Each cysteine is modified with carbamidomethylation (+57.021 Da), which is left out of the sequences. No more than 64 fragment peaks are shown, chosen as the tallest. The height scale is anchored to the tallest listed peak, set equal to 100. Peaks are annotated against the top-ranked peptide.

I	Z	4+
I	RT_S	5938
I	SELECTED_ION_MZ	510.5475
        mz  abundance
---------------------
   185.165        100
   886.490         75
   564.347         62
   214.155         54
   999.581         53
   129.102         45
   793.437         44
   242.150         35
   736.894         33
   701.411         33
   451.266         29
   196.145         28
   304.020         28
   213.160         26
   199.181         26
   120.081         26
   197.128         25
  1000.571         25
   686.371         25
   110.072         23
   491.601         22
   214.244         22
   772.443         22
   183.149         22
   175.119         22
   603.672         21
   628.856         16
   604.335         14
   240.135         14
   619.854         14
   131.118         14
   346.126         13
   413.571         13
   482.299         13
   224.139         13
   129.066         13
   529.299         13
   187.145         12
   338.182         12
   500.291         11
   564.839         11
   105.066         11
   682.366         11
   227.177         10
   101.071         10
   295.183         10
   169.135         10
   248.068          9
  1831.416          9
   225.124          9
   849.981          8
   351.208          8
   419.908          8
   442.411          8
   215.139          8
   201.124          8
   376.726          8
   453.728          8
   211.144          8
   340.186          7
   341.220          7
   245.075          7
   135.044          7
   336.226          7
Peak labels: [(175.12, "y1+"), (338.18, "y2+"), (451.27, "y3+"), (564.35, "y4+"), (701.41, "y5+"), (351.21, "y5++"), (772.44, "y6+"), (886.49, "y7+"), (999.58, "y8+"), (500.29, "y8++"), (628.86, "y10++"), (686.37, "y11++"), (736.89, "y12++"), (491.60, "y12+++"), (793.44, "y13++"), (529.30, "y13+++"), (849.98, "y14++"), (213.16, "b2+"), (341.22, "b3+"), (619.85, "y10-H2O++"), (185.17, "a2+"), (187.15, "internal LT-CO"), (197.13, "internal LT-H2O"), (199.18, "internal IL-CO"), (214.16, "internal LQ-CO"), (215.14, "internal LT"), (227.18, "internal IL"), (242.15, "internal LQ"), (245.08, "internal DE"), (346.13, "internal TDE"), (101.07, "immonium Q"), (110.07, "immonium H")]
Best candidate: VLQILTDEKINAHLLYR
Match probability: 99%
Monoisotopic mass: 2038.1575 Da
Error: +1.7 ppm
Matched intensity: 65%
From protein: Phenylalanine--tRNA ligase beta subunit (pheT, A0AAI8MMG0)

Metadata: The sample analysed here came from Helicobacter cinaedi CCUG 18818 = ATCC BAA-847. Proteome of Helicobacter cinaedi strain BAA-847 was profiled under standard culture conditions and after 24 h infection of M1-type macrophages derived from donor blood, to find proteins linked to pathogenicity and foam cell formation. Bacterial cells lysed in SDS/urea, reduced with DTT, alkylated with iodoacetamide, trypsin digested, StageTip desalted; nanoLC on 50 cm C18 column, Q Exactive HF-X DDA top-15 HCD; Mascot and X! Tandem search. Sample details: strain: ATCC BAA-847. Protein digestion was performed with trypsin.